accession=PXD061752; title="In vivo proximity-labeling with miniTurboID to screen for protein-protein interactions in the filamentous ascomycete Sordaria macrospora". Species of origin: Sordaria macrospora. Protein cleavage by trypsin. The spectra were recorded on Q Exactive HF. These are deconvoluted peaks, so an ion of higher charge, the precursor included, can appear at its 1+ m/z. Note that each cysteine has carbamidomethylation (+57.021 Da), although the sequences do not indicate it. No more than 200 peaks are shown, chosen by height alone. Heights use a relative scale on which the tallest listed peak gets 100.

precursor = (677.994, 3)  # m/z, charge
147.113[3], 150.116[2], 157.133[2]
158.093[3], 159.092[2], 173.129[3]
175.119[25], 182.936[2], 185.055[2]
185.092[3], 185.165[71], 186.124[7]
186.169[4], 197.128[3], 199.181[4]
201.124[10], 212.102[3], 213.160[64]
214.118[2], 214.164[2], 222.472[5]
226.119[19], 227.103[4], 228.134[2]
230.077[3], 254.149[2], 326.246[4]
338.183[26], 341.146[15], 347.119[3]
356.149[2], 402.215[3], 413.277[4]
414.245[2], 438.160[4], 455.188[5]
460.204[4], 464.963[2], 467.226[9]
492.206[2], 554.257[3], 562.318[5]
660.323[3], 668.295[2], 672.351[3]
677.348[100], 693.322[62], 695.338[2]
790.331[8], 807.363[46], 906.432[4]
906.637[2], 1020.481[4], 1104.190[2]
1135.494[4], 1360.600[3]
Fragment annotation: 175.119: y1 +R, 338.183: y2 +Y, 467.226: y3 +E, 693.322: y5 +PE, 807.363: y6 +N, 906.432: y7 +V, 1020.481: y8 +N, 1135.494: y9 +D, 1360.600: y11 +PQ, 213.160: b2 +VL, 326.246: b3 +I, 413.277: b4 +S, 672.351: b7 +GSD, 158.093: y1-17, 790.331: y6-17, 185.165: a2, 173.129: int IS-28, 186.124: int NV-28, 201.124: int IS, 212.102: int NP, 214.118: int NV, 226.119: int PQ, 227.103: int PE, 230.077: int DN, 341.146: int DPQ, 347.119: int SGSD, 455.188: int PQDN, 554.257: int PQDNV, 186.169: a2 13C, 214.164: b2 13C
Rank 1: VLISGSDPQDNVNPEEYR (0.99)
Modified residues: none
Formula: C86H134N24O33
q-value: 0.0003
Organism: Sordaria macrospora
Stretches of unproven order: V1-L2, G5-D7, P8-Q9, P14-E15